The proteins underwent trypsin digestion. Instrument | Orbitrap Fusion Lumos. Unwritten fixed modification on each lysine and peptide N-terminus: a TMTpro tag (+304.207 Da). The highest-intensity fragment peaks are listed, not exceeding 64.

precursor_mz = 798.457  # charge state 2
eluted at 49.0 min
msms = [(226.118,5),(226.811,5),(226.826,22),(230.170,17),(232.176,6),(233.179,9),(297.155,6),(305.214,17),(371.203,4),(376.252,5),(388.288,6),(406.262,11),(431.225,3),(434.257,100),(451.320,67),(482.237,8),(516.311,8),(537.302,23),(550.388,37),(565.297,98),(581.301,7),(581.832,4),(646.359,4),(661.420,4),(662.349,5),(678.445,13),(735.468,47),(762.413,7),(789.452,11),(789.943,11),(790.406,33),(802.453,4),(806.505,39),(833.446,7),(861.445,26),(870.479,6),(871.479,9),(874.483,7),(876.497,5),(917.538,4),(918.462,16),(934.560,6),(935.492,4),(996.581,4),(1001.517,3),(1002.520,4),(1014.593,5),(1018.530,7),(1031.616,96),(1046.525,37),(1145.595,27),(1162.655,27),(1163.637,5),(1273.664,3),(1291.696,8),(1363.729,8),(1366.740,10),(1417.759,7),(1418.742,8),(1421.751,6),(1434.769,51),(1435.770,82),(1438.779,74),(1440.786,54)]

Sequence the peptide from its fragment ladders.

The neutral mass of the precursor (m/z 798.457, 2+) is 1594.899 Da.

From a start of water plus a proton (19.018), the y ions read from the C-terminal end:
y1 451.320: +432.302 = K(+304.21)
y2 550.388: +99.068 = V
y3 678.445: +128.057 = Q
y4 735.468: +57.023 = G
y5 806.505: +71.037 = A
y6 934.560: +128.055 = Q
y7 1031.616: +97.056 = P
y8 1162.655: +131.039 = M
The last y ion falls 433.25 short of MH+, which corresponds to E with the terminal +304.21

b ions in order from the N-terminus, measured from a proton (1.007):
b1 434.257: +433.250 = E with the terminal +304.21
b2 565.297: +131.040 = M
b3 662.349: +97.052 = P
b4 790.406: +128.057 = Q
b5 861.445: +71.039 = A
b6 918.462: +57.017 = G
b7 1046.525: +128.063 = Q
b8 1145.595: +99.070 = V
Delta mass, final b ion to full peptide (MH+ minus water): 432.30 = K(+304.21)

The peptide assignment is EMPQAGQVK, for which the calculated mass is 1594.900 Da.

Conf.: 99%
What each peak is: 226.12 -> internal PQ, 297.16 -> internal PQA, 305.21 -> cleaved tag, 406.26 -> a(1), 434.26 -> b(1), 451.32 -> y(1), 482.24 -> internal PQAGQ, 516.31 -> y(7)++, 537.30 -> a(2), 550.39 -> y(2), 565.30 -> b(2), 581.30 -> internal PQAGQV, 581.83 -> y(8)++, 661.42 -> y(3)-NH3, 662.35 -> b(3), 678.45 -> y(3), 735.47 -> y(4), 762.41 -> a(4), 789.45 -> precursor-H2O++, 789.94 -> precursor-NH3++, 790.41 -> b(4), 806.51 -> y(5), 833.45 -> a(5), 861.45 -> b(5), 917.54 -> y(6)-NH3, 918.46 -> b(6), 934.56 -> y(6), 1014.59 -> y(7)-NH3, 1018.53 -> a(7), 1031.62 -> y(7), 1046.53 -> b(7), 1145.60 -> b(8), 1162.66 -> y(8)